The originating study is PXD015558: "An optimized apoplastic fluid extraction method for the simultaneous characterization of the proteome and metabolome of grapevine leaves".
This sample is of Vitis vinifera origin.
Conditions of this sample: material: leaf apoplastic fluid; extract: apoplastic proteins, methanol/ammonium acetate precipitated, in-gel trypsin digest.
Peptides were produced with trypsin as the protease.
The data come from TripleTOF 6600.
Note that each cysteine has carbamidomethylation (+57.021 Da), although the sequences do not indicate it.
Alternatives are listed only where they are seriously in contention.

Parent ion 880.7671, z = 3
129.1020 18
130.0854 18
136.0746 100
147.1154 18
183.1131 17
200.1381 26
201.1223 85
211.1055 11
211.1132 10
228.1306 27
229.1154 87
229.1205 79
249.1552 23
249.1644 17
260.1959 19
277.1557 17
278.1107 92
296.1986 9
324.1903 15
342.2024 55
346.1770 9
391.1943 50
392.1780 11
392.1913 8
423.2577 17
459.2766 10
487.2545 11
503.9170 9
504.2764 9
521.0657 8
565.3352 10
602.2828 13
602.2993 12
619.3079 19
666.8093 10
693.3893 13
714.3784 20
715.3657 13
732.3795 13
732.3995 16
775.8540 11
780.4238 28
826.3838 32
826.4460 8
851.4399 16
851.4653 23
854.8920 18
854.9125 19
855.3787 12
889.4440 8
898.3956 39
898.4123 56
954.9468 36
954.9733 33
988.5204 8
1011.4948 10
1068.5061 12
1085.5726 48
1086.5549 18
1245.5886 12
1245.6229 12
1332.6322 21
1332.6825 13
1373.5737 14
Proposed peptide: EVLYNIISGTSMSCPHASGAAAYIK (0.99)
Modifications: only the fixed ones
Elemental formula: C115H182N30O37S2
Calculated monoisotopic mass: 2639.2724 Da
Matched intensity: 74%
Observed mass: 2639.279 Da
Order not shown by the fragments: E1-V2, S11-M12, G19-A20
Fragment matches:
- 129.1020: y1-H2O
- 130.0854: y1-NH3
- 136.0746: Imm-Y
- 147.1154: y1
- 200.1381: internal NI-CO
- 201.1223: a2
- 211.1055: b2-H2O
- 228.1306: internal NI
- 229.1205: b2
- 249.1552: internal LY-CO
- 260.1959: y2
- 277.1557: internal LY
- 278.1107: internal YN
- 324.1903: b3-H2O
- 342.2024: b3
- 391.1943: internal LYN
- 392.1913: internal LYN 13C
- 423.2577: y3
- 487.2545: b4-H2O
- 504.2764: internal LYNI
- 565.3352: y5
- 602.2828: b5-NH3
- 619.3079: b5
- 666.8093: y13 2+
- 693.3893: y7
- 714.3784: b6-H2O
- 715.3657: b6-NH3
- 732.3995: b6
- 775.8540: y15 2+
- 780.4238: y8
- 826.3838: y16 2+
- 851.4653: y9
- 854.8920: y17 2+
- 898.4123: y18 2+
- 954.9468: y19 2+
- 988.5204: y10
- 1011.4948: y20 2+
- 1068.5061: y21 2+
- 1085.5726: y11
- 1245.5886: y12
- 1332.6322: y13